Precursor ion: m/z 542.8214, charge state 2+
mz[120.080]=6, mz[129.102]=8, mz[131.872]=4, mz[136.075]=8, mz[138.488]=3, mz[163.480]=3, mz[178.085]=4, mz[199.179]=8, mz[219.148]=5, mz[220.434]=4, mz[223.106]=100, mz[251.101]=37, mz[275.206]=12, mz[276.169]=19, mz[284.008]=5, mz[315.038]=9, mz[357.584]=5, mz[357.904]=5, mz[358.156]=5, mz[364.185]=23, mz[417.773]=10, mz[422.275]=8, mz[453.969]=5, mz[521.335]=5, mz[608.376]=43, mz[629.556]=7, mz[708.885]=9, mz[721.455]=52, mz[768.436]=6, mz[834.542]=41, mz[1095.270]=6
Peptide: SYLLSVFKK
Probability correct: 99%
Alternative assignments: none
Mods: none; Formula: C53H85N11O13; Monoisotopic mass: 1083.6328 Da; Precursor error: -4.2 ppm; Explained intensity: 80%; Source protein: Inositol 1,4,5-trisphosphate-gated calcium channel ITPR3 (ITPR3, Q14573); Residues: 988-996; Organism: Homo sapiens; Precursor neutral mass: 1083.628 Da; Order not fixed by the main ion series: S1-Y2
Fragment matches:
| m/z | ion |
|---|---|
| 275.206 | y2 +KK |
| 422.275 | y3 +F |
| 521.335 | y4 +V |
| 608.376 | y5 +S |
| 721.455 | y6 +L |
| 834.542 | y7 +L |
| 417.773 | y7^2 |
| 251.101 | b2 +SY |
| 364.185 | b3 +L |
| 129.102 | y1-18 |
| 223.106 | a2 |
| 276.169 | int FK |
| 120.080 | imm(F) |
| 136.075 | imm(Y) |

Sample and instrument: The sample is from Homo sapiens. Fragmentation: HCD.